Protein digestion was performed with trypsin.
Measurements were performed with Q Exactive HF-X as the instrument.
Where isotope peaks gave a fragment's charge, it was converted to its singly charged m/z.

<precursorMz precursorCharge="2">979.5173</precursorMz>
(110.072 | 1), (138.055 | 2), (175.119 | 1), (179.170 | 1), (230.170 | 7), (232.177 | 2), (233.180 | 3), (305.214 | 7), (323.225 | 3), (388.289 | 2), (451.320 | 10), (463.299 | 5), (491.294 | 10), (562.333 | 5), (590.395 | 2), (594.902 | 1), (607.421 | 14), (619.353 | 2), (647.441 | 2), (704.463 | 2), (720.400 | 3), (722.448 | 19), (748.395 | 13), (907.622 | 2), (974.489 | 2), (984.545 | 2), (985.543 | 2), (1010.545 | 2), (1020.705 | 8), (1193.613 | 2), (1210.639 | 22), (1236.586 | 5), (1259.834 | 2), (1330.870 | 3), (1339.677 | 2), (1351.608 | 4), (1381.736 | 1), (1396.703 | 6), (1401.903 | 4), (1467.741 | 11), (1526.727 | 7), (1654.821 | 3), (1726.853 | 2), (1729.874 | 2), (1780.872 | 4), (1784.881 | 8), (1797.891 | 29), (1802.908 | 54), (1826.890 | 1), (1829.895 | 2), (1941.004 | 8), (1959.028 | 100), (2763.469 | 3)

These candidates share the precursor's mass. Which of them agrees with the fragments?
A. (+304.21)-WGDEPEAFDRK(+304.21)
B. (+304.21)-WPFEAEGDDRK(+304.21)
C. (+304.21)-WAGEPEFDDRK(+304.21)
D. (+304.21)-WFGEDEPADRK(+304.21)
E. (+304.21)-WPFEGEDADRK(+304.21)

(+304.21)-WAGEPEFDDRK(+304.21), labeled C.

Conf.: confident
Fragment annotation: intact tag at 305.21 | y1 at 451.32 | a1 at 463.30 | b1 at 491.29 | b2 at 562.33 | y2-17 at 590.40 | y2 at 607.42 | b3 at 619.35 | a4 at 720.40 | y3 at 722.45 | b4 at 748.40 | b6 at 974.49 | y5 at 984.55 | y5 M+1 at 985.54 | y7-17 at 1193.61 | y7 at 1210.64 | b8 at 1236.59 | y8 at 1339.68 | b9 at 1351.61 | y9 at 1396.70 | y10 at 1467.74